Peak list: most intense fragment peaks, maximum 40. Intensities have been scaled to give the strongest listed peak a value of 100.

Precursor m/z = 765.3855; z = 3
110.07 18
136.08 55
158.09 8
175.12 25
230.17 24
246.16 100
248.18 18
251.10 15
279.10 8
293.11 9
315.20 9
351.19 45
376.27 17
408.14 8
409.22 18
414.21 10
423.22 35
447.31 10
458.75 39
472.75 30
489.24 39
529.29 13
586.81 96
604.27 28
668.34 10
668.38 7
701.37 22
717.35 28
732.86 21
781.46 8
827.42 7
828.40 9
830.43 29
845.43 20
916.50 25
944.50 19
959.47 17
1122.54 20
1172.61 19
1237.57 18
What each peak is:
- 136.08: imm. Y
- 158.09: y1-NH3
- 175.12: y1
- 230.17: whole tag
- 246.16: y2
- 251.10: internal DY-CO
- 279.10: internal DY
- 293.11: internal YE
- 351.19: b4++
- 408.14: internal DYE
- 414.21: b6-H2O++
- 423.22: b6++
- 472.75: b7++
- 489.24: y4
- 529.29: b8++
- 586.81: b9++
- 604.27: y5
- 668.34: b10++
- 701.37: b4
- 717.35: y6
- 732.86: b11++
- 827.42: b6-H2O
- 828.40: b6-NH3
- 830.43: y7
- 845.43: b6
- 916.50: a7
- 944.50: b7
- 959.47: y8
- 1122.54: y9
- 1172.61: b9
- 1237.57: y10
Best hit: (tmt)-RAEDGSVIDYELIDQDAR
Assignment confidence: 99%
Mods: a TMT 6/10/11-plex tag on the N-terminus
Molecular formula: C94[13C]4H157N26[15N]O36
Calculated monoisotopic mass: 2293.1389 Da
Error: -1.8 ppm
Bond coverage: 12 of 17
Protein's organism: Mus musculus
Observed mass: 2293.135 Da

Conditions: This one is from Mus musculus. The sample: material: primary lung fibroblasts; tmt channels: control, hypoosmotic, hyperosmotic, low temperature, high temperature (duplicates) mixed in one run. The protein sample was treated with trypsin for digestion. MS instrument: Q Exactive | fragmentation: HCD.